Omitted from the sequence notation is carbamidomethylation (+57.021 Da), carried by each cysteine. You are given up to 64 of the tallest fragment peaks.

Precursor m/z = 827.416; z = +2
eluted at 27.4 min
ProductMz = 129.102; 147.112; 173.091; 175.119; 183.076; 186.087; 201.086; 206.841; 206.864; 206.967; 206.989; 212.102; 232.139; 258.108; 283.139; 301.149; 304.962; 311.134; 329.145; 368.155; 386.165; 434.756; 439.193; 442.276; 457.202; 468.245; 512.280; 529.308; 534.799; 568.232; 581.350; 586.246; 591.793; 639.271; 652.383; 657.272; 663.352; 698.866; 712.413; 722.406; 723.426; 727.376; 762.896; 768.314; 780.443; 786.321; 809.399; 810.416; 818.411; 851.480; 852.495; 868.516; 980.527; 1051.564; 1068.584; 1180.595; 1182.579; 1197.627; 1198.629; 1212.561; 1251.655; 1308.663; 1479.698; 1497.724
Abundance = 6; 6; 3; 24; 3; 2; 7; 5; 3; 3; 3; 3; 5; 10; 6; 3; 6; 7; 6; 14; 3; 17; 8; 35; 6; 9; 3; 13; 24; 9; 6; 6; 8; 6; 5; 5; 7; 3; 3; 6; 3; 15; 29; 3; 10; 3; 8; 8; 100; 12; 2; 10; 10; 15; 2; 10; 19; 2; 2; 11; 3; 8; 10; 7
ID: EAGAGAEAEAGAARPLGR
Assignment confidence: firm
Mods: none | Chemical formula: C67H112N24O25 | Calculated monoisotopic mass: 1652.8230 Da | Bonds covered: 12 of 17 | From protein: Nuclear protein localization protein 4 homolog (Nploc4, A0A991EQV5) | Organism: Mus musculus
Matched peaks:
175.119: y1
232.139: y2
442.276: y4
868.516: y9
434.756: y9++
1068.584: y11
534.799: y11++
1197.627: y12
663.352: y14++
698.866: y15++
727.376: y16++
762.896: y17++
201.086: b2
258.108: b3
329.145: b4
386.165: b5
457.202: b6
586.246: b7
657.272: b8
786.321: b9
1212.561: b14
1479.698: b17
581.350: y5-NH3
652.383: y6-NH3
723.426: y7-NH3
780.443: y8-NH3
851.480: y9-NH3
980.527: y10-NH3
1051.564: y11-NH3
1180.595: y12-NH3
1251.655: y13-NH3
1308.663: y14-NH3
183.076: b2-H2O
311.134: b4-H2O
368.155: b5-H2O
439.193: b6-H2O
568.232: b7-H2O
639.271: b8-H2O
768.314: b9-H2O
173.091: a2
301.149: a4
818.411: prec-H2O++
186.087: internal-GAG
1198.629: y12 isotope

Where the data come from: Sample organism: Mus musculus. The sample: material: male germ cells; time: round spermatids; fraction: fraction 1. Proteins were proteolysed with trypsin. Run on Q Exactive HF, fragmented with HCD.